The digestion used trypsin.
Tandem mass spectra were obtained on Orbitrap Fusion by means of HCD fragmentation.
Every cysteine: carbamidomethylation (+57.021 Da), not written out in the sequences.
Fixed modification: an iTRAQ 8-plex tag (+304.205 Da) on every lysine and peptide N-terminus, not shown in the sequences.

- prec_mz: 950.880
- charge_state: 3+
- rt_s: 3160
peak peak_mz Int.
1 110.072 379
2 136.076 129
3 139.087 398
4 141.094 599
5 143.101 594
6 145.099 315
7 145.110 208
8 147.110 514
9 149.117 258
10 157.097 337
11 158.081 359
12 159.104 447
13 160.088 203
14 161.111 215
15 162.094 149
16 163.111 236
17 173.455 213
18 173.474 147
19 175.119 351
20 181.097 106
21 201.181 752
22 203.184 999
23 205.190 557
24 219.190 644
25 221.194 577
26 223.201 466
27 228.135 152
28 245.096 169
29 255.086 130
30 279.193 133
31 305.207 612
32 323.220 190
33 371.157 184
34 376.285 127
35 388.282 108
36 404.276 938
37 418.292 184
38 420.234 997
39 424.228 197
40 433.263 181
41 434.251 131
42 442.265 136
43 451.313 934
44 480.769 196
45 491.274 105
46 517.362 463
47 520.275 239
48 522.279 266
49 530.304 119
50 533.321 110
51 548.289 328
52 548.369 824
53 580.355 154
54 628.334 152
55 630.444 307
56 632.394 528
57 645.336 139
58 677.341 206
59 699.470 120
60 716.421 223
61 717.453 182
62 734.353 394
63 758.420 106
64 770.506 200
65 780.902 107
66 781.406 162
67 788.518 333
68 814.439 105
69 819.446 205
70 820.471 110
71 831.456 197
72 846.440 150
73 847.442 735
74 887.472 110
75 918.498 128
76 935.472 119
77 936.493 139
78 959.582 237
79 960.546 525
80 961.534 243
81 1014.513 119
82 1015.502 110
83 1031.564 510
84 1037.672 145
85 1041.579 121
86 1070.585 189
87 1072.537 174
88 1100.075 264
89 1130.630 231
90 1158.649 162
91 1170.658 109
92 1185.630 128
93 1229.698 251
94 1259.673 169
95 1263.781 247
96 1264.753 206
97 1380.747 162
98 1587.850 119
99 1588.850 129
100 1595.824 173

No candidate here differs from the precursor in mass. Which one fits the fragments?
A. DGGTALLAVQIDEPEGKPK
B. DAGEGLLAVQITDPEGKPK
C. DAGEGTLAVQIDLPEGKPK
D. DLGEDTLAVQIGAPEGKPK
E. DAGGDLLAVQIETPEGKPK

DAGEGLLAVQITDPEGKPK, candidate B. Matched b and y fragment ions: 7 for A, 13 for B, 10 for C, 8 for D and 8 for E.

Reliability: 0.99
Fragment ions:
m/z 420.234: b1
m/z 442.265: internal VQIT
m/z 451.313: y1
m/z 491.274: b2
m/z 548.289: b3
m/z 548.369: y2
m/z 632.394: y6^2
m/z 677.341: b4
m/z 716.421: internal PEGK
m/z 734.353: b5
m/z 819.446: a6
m/z 847.442: b6
m/z 1031.564: b8
m/z 1037.672: y4
m/z 1130.630: b9
m/z 1263.781: y6
m/z 1587.850: b13
m/z 1588.850: b13 iso1